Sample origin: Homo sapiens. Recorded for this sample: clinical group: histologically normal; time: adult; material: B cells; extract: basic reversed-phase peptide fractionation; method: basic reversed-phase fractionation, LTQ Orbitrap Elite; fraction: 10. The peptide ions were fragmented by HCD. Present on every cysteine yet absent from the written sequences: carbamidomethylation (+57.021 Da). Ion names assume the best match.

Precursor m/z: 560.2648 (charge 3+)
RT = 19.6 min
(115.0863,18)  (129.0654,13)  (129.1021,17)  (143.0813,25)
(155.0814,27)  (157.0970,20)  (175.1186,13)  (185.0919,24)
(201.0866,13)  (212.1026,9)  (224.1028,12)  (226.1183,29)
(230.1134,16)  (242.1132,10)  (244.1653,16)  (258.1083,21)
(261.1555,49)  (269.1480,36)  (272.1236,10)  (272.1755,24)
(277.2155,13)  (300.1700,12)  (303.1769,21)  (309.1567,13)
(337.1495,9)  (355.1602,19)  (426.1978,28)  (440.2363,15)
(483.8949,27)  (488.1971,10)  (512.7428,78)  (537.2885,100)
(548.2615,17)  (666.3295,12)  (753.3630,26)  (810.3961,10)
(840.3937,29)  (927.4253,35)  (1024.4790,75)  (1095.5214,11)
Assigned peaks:
y1 +R: 175.12
y3 +GA: 303.18
y4 +H: 440.24
y5 +P: 537.29
y5^2: 269.15
y6 +E: 666.33
y7 +S: 753.36
y8 +S: 840.39
y9 +S: 927.43
y10 +P: 1024.48
y10^2: 512.74
y11 +A: 1095.52
y11^2: 548.26
y15^3: 483.89
b2 +AA: 143.08
b3 +S: 230.11
b3-H2O: 212.10
b4-H2O: 309.16
a2: 115.09
int GA: 129.07
int PG: 155.08
int SP-CO: 157.10
int SP: 185.09
int AE: 201.09
int SPG-H2O: 224.10
int PGA: 226.12
int SPG: 242.11
int GAE: 258.11
int AEA: 272.12
int PGAE: 355.16
int PGAEA: 426.20
int PSSSE: 488.20
Suggested sequence: AASPGAEAPSSSEPHGAR
Match confidence: very high, 99%
Alternatives: none
Modifications: none
Molecular formula: C68H107N23O27
Precursor mass error: +1.1 ppm
Bonds covered: 12 of 17
Protein match: Death domain-associated protein 6 (DAXX, Q9UER7)
Protein positions: 31-48
Order not shown by the fragments: P4-E7, G16-A17